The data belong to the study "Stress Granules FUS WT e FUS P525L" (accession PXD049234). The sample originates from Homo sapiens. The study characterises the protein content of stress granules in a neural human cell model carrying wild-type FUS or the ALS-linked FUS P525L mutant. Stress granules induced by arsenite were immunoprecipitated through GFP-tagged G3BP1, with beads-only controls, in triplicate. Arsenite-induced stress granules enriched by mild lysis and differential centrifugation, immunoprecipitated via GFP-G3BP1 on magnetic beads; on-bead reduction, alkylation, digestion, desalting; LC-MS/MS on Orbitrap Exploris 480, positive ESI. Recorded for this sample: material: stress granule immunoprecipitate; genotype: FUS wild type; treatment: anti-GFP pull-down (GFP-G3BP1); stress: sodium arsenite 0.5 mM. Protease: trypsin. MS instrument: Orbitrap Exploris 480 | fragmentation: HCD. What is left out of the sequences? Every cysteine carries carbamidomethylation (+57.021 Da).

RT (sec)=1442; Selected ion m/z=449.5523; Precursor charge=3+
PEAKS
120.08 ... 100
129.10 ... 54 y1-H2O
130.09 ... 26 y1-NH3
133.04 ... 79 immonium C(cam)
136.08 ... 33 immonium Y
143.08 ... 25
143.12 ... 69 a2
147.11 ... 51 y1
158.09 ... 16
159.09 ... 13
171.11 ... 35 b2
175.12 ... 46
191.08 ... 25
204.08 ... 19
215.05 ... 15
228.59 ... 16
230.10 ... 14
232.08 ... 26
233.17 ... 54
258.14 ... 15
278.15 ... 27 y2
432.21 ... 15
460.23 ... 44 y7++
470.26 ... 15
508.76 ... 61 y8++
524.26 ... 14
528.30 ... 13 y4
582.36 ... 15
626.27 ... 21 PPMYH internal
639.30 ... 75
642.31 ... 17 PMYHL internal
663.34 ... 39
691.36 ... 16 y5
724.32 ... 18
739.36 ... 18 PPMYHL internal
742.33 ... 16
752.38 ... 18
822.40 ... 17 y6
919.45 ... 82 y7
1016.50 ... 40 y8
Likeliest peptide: VACPPMYHLMK
Assignment confidence: very high, 99%
Chemical formula: C60H95N15O14S3 | Monoisotopic mass: 1345.6345 Da | Precursor error: +0.4 ppm | Protein's organism: Homo sapiens | Peptide ends: one end was not made by the enzyme